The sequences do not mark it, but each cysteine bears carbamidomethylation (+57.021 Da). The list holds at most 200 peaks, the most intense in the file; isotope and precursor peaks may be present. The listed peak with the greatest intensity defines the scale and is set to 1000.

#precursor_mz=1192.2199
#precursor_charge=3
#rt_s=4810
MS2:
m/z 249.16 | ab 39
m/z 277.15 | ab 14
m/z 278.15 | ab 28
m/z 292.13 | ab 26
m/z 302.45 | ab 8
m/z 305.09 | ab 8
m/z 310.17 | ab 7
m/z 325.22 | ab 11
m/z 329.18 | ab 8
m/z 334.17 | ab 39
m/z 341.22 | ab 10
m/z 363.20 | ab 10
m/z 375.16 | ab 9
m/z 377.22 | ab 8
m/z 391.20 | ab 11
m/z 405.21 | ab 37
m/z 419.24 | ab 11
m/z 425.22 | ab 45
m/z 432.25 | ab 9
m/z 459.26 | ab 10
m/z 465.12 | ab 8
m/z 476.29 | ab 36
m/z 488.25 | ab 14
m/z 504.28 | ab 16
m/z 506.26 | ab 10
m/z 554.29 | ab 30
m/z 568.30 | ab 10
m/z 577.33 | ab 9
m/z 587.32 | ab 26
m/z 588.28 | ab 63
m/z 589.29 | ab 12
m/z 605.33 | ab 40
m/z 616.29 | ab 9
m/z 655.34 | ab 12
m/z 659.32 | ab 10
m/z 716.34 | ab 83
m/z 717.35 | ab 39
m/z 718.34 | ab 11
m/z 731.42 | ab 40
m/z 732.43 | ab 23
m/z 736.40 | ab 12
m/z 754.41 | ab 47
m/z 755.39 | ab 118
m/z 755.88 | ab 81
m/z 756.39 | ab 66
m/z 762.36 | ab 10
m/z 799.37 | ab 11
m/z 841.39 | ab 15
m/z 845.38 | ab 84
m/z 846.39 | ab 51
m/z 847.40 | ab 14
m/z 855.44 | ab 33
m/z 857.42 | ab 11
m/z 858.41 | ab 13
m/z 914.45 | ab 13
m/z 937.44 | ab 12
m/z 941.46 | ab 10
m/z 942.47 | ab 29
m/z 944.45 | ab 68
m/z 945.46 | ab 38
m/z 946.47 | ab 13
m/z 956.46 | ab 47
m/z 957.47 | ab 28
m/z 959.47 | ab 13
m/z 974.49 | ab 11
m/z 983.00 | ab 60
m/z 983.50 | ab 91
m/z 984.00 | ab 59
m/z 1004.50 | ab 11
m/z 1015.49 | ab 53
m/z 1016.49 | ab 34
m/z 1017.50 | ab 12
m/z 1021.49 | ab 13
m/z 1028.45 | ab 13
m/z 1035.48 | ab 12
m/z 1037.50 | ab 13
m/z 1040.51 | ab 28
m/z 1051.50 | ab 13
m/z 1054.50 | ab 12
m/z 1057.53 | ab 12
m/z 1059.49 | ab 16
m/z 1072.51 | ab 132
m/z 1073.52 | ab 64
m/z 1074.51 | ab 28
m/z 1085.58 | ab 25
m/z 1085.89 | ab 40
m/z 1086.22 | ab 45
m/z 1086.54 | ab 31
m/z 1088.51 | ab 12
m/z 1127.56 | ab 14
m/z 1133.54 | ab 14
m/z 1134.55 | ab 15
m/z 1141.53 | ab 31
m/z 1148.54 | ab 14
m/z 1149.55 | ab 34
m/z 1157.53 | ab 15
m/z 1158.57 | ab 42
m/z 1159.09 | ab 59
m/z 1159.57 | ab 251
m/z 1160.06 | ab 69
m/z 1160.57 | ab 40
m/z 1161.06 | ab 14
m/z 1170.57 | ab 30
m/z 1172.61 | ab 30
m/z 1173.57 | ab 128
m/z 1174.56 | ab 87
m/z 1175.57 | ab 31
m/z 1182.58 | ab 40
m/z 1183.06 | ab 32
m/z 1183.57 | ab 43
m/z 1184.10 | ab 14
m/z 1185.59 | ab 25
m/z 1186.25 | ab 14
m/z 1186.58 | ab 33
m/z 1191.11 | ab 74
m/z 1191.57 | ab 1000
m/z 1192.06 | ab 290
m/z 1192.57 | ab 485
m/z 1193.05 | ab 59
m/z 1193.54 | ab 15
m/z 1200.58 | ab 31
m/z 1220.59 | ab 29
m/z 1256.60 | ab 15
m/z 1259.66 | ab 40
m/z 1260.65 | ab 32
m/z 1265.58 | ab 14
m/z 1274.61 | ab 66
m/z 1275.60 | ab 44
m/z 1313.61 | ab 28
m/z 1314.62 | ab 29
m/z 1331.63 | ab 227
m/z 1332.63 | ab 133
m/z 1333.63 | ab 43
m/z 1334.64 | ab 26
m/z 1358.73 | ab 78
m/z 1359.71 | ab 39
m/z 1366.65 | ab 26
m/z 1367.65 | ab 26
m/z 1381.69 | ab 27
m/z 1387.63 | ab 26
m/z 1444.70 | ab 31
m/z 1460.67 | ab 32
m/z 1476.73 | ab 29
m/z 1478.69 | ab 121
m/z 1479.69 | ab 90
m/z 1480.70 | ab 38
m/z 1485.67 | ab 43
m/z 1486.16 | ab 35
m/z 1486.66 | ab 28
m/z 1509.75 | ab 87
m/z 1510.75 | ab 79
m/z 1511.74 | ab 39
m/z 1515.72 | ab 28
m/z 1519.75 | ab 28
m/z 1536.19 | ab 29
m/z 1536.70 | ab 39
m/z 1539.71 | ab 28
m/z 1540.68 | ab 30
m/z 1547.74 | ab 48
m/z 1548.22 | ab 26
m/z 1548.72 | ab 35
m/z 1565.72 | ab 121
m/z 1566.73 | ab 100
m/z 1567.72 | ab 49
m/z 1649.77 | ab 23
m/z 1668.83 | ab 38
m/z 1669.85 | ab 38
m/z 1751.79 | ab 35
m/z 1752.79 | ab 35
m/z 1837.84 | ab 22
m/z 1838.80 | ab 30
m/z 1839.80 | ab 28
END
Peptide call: LYGAVTPVKDQSVCGSCWSFGTTGAVEGAYFMK isolated at M+1 (0.75)
Interpreted peaks:
- a2, 249.16
- b2, 277.15
- y2, 278.15
- internal YGA, 292.13
- internal CGS, 305.09
- internal PVK, 325.22
- internal GAVT, 329.18
- b3, 334.17
- a4, 377.22
- internal YGAV, 391.20
- b4, 405.21
- y3, 425.22
- internal CGSC, 465.12
- a5, 476.29
- b5, 504.28
- a6, 577.33
- b6-H2O, 587.32
- y4, 588.28
- y4 isotope, 589.29
- b6, 605.33
- internal PVKDQS, 655.34
- y5, 659.32
- y6, 716.34
- y6 isotope, 717.35
- y7, 845.38
- y7 isotope, 846.39
- y8, 944.45
- y8 isotope, 945.46
- y9, 1015.49
- y9 isotope, 1016.49
- y9 2nd isotope, 1017.50
- y19++, 1028.45
- y10-H2O, 1054.50
- y10, 1072.51
- y10 isotope, 1073.52
- b21-H2O++, 1141.53
- y11, 1173.57
- y11 isotope, 1174.56
- y11 2nd isotope, 1175.57
- y12-H2O, 1256.60
- b12, 1259.66
- y12, 1274.61
- y13-H2O, 1313.61
- y13-NH3, 1314.62
- y13, 1331.63
- y13 isotope, 1332.63
- y13 2nd isotope, 1333.63
- y13 3rd isotope, 1334.64
- b13, 1358.73
- y14-H2O, 1460.67
- y14, 1478.69
- y14 isotope, 1479.69
- y14 2nd isotope, 1480.70
- y15, 1565.72
- y15 isotope, 1566.73
- y15 2nd isotope, 1567.72
- y16, 1751.79
- y16 isotope, 1752.79

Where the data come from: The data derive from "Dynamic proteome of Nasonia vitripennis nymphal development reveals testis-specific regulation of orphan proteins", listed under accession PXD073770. Source species: Nasonia vitripennis. Enzyme used for proteolysis: trypsin. Measurements were performed with Q Exactive HF as the instrument.